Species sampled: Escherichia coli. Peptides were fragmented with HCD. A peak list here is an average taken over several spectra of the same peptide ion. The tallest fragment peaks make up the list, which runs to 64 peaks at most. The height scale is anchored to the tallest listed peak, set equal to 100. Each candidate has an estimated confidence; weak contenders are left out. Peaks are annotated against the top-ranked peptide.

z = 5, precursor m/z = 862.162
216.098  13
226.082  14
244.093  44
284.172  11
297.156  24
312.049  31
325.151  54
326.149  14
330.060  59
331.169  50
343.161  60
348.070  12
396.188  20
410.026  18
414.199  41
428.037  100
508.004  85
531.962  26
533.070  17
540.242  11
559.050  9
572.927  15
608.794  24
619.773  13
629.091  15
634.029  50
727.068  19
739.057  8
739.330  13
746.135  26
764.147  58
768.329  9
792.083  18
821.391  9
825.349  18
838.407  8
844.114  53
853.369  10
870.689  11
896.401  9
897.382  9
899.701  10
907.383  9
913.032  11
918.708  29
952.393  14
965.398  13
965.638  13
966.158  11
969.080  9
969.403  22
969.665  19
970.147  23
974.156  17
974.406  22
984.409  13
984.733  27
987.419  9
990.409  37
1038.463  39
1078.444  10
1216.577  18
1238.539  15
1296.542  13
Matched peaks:
  284.172 y2
  870.689 y24+++
  899.701 y25+++
  918.708 y26+++
  952.393 y27+++
  244.093 b2
  343.161 b3
  414.199 b4
  838.407 b8
  1238.539 b12
  226.082 b2-H2O
  325.151 b3-H2O
  396.188 b4-H2O
  216.098 a2
  326.149 int PNN
  540.242 int PNNVD
Candidate: ENVAPNNVDNNGVN(deam)TGSGGTMLHSDGSSM(ox)NNDGM(ox)TKDEEHK, probability 25%; else ENVAPNNVDNNGVN(deam)TGSGGTM(ox)LHSDGSSMNNDGM(ox)TKDEEHK, probability 20%; else ENVAPNNVDNNGVN(deam)TGSGGTM(ox)LHSDGSSM(ox)NNDGMTKDEEHK, probability 15%; else ENVAPNNVDNNGVNTGSGGTM(ox)LHSDGSSM(ox)NN(deam)DGMTKDEEHK, probability 10%; else other, probability 30%
Same sequence; the site is what is uncertain.